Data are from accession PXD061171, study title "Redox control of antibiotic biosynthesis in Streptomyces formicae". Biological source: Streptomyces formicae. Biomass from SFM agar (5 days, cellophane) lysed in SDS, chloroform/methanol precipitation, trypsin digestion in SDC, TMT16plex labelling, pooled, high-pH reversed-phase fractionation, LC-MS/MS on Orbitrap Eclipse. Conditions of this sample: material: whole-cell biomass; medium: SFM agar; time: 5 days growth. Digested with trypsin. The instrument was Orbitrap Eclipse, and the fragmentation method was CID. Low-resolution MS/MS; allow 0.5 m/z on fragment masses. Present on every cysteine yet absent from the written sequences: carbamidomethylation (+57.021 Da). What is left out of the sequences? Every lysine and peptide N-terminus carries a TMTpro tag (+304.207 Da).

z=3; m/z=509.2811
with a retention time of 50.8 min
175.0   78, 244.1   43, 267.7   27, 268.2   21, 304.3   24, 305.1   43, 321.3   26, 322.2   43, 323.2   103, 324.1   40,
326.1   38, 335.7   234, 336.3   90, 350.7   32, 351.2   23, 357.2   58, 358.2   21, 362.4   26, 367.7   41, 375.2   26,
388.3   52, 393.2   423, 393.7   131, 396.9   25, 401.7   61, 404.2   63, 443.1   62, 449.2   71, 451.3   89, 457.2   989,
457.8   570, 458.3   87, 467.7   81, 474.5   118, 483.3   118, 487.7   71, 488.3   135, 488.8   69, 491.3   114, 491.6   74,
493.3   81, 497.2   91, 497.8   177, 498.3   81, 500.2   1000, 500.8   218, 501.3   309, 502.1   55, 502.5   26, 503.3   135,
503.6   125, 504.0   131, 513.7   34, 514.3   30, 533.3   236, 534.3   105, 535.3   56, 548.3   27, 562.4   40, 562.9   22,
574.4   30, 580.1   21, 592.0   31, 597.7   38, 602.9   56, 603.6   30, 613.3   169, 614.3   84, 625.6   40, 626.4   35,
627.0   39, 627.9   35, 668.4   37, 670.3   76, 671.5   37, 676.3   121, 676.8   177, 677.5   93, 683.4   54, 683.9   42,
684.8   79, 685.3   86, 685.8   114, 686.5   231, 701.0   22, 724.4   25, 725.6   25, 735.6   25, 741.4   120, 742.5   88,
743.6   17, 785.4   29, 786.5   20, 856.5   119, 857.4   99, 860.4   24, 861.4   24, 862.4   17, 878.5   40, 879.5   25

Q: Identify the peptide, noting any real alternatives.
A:
1. VEHDQLPIDR (99%)

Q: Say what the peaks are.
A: y4 = 500.2, b5(2+) = 457.2, b4(2+) = 393.2, b2 = 533.3, b3(2+) = 335.7, b9(2+) = 676.8, y5 = 613.3, precursor-18(3+) = 503.3, y6 = 741.4, y7 = 856.5, y4-17 = 483.3, b2+i = 534.3, y8(2+) = 497.2, y5+i = 614.3, y1 = 175.0, b1 = 404.2, b4 = 785.4

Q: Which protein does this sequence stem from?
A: Transcriptional regulator (KY5_7255c, A0A291QLD5), residues 41 to 50.

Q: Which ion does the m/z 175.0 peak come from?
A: The identity of the m/z 175.0 peak is y1: the last residue (R), charge 1+.